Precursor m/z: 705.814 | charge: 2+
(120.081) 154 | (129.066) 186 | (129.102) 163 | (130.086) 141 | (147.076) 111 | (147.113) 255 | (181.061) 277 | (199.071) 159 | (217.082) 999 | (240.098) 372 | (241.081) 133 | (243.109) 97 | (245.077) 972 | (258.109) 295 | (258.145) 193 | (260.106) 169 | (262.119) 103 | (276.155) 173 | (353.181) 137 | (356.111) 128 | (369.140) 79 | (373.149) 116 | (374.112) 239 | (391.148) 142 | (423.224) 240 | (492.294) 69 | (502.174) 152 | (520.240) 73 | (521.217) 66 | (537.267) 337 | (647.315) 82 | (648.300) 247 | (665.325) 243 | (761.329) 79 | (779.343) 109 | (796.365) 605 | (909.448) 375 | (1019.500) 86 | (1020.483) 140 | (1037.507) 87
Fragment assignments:
| m/z | ion |
|---|---|
| 120.081 | immonium F |
| 129.102 | y1-H2O |
| 130.086 | y1-NH3 |
| 147.113 | y1 |
| 217.082 | a2 |
| 240.098 | int(EQ-H2O) |
| 243.109 | int(QN) |
| 245.077 | b2 |
| 258.109 | int(EQ) |
| 258.145 | y2-H2O |
| 260.106 | int(MQ) |
| 262.119 | int(NF) |
| 276.155 | y2 |
| 356.111 | b3-H2O |
| 423.224 | y3 |
| 502.174 | b4 |
| 520.240 | y4-NH3 |
| 521.217 | int(MQNF) |
| 537.267 | y4 |
| 647.315 | y5-H2O |
| 648.300 | y10++ |
| 665.325 | y5 |
| 779.343 | y6-NH3 |
| 796.365 | y6 |
| 909.448 | y7 |
| 1019.500 | y8-H2O |
| 1020.483 | y8-NH3 |
| 1037.507 | y8 |
Match: DEEQLMQNFEK, probability 0.99
Mods: none; Elemental formula: C59H91N15O23S; Explained intensity: 80%; Residues the ladder does not order: none

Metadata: The study's record names Spodoptera frugiperda and Trichoplusia ni. Experimental condition: strain: Sf21; material: cells; extract: tryptic peptides, high pH reversed-phase prefractionated; method: MaxQuant Andromeda peak list, HCD FTMS. Digestion protease: trypsin. Where isotope peaks gave a fragment's charge, it was converted to its singly charged m/z.